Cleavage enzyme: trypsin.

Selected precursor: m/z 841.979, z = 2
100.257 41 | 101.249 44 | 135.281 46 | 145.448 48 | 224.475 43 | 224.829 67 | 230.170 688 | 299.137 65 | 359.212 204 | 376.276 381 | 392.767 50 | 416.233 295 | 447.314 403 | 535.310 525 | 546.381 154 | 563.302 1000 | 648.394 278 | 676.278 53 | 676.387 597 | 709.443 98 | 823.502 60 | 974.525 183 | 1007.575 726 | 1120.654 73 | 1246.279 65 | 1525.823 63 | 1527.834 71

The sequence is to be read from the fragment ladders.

Neutral precursor mass: 1681.943 Da, from m/z 841.979 at charge 2+.

y series, C-terminal end first, starting from the mass of water plus a proton (19.018):
y1 376.276: +357.258 = K(+229.16)
y2 447.314: +71.038 = A
y3 546.381: +99.067 = V
y4 709.443: +163.062 = Y
y? 1007.575: +298.132 = a gap of unknown composition
y? 1120.654: +113.079 = L/I
Intact peptide (MH+) less the final y ion: 562.30 = maybe F + W, or M(+15.99) + W, after taking off the terminal +229.16; order not shown

For the b series, read from the N-terminus and start from a proton (1.007):
b1 359.212: +358.205 = E with the terminal +229.16
b2 416.233: +57.021 = G
b3 563.302: +147.069 = F
b4 676.387: +113.085 = L/I
b? 974.525: +298.138 = a gap of unknown composition

These steps get as far as (tmt)-EGFL{298.138}YVAK(tmt), leaving the gaps open. L = Leu or Ile.

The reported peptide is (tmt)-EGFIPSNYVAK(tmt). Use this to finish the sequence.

- PSN: calculated 298.128, observed 298.138
Peptide mass: 1681.945 Da (calculated).

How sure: 99%
Interpreted peaks:
b3 563.302
y7 1007.575
intact tag 230.170
b4 676.387
a3 535.310
y2 447.314
y1 376.276
b2 416.233
a4 648.394
b1 359.212
b7 974.525
y3 546.381
y4 709.443
y8 1120.654
int PSN 299.137